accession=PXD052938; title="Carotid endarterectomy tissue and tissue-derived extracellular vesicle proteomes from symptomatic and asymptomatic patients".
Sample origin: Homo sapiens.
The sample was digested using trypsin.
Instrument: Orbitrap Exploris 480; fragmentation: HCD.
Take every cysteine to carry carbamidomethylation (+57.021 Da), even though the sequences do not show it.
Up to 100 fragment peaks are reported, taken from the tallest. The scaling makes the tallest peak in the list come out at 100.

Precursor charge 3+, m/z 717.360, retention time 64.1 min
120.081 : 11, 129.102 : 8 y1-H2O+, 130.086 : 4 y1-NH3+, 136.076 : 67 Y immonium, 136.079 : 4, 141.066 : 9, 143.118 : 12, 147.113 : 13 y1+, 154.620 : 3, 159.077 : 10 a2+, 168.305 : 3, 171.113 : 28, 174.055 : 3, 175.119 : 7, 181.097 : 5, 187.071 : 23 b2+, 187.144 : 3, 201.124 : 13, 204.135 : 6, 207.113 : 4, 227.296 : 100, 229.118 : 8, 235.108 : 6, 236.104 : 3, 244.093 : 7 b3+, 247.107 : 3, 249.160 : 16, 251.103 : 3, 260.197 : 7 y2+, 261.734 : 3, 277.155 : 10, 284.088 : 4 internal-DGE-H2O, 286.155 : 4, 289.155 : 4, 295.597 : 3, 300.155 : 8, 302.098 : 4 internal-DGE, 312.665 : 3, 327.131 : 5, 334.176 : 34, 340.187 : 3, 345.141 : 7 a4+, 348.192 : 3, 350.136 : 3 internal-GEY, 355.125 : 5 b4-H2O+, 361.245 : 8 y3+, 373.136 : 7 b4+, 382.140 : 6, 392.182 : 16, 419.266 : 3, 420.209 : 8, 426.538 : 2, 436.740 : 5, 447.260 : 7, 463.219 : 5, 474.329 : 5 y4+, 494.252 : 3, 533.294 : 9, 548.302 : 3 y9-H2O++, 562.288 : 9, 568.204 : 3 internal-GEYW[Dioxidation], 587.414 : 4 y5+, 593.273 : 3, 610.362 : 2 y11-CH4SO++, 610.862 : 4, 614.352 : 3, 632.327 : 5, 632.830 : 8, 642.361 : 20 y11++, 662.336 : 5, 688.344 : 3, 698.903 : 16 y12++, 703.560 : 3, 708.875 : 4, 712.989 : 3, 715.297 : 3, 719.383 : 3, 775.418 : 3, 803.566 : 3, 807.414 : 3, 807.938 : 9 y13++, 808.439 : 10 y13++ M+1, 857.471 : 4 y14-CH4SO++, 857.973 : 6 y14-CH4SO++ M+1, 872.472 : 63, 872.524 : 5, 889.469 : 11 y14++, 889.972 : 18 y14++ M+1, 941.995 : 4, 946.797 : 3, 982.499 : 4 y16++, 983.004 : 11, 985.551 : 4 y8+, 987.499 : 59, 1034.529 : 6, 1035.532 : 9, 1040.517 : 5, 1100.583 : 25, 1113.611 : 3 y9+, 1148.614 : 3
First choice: ADGEYW[Dioxidation]LGLQNM[Oxidation]HLLTLK
Confidence in the match: fairly high
Molecular formula: C96H148N24O30S | Explained intensity: 32% | Backbone bonds with an ion: 13 of 17 | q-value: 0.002 | Protein match: Microfibril-associated glycoprotein 4 (MFAP4, P55083) | Position in protein: 106-123 | Species: Homo sapiens | Measured neutral mass: 2149.058 Da | Residues the ladder does not order: A1-D2, G8-L9, N11-H13